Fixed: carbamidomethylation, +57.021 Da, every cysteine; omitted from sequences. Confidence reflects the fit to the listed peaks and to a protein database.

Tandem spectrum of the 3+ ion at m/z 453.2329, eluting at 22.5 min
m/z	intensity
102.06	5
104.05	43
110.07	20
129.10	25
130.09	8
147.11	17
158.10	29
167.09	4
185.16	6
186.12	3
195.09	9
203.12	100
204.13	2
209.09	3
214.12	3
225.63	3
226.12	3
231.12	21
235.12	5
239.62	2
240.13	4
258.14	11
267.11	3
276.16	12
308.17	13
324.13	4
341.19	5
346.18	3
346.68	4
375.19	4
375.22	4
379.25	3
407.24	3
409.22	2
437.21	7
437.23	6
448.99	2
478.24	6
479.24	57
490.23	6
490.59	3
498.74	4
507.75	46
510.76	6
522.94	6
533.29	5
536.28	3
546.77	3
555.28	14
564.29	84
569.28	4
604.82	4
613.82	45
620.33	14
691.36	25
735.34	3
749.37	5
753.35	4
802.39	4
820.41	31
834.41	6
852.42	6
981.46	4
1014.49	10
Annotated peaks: 102.06 is E immonium, 104.05 is M immonium, 110.07 is H immonium, 129.10 is y1-H2O, 130.09 is y1-NH3, 147.11 is y1, 167.09 is internal GH-CO, 195.09 is internal GH, 203.12 is a2, 231.12 is b2, 258.14 is y2-H2O, 267.11 is internal HE, 276.16 is y2, 308.17 is internal LGH, 324.13 is internal GHE, 375.22 is y3, 407.24 is internal VLGH, 479.24 is y9^2+, 498.74 is y10-H2O^2+, 507.75 is y10^2+, 533.29 is y5, 555.28 is y11-H2O^2+, 564.29 is y11^2+, 604.82 is y12-H2O^2+, 613.82 is y12^2+, 620.33 is y6, 691.36 is y7, 802.39 is y8-H2O, 820.41 is y8, 1014.49 is y10
Top candidate: MVLGHEASGTVEK (0.99)
Mods: none
Chemical formula: C57H96N16O20S
Intensity explained: 80%
Bonds covered: 11 of 12

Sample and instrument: The biological source of the sample is Homo sapiens. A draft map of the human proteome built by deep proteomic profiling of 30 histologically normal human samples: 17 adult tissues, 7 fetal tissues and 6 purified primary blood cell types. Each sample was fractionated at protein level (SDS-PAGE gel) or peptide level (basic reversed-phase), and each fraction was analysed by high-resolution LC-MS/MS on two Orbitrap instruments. Sample conditions: clinical group: histologically normal; time: adult; material: kidney; extract: basic reversed-phase peptide fractionation; method: basic reversed-phase fractionation, LTQ Orbitrap Velos; fraction: 01. The fragments were produced by HCD.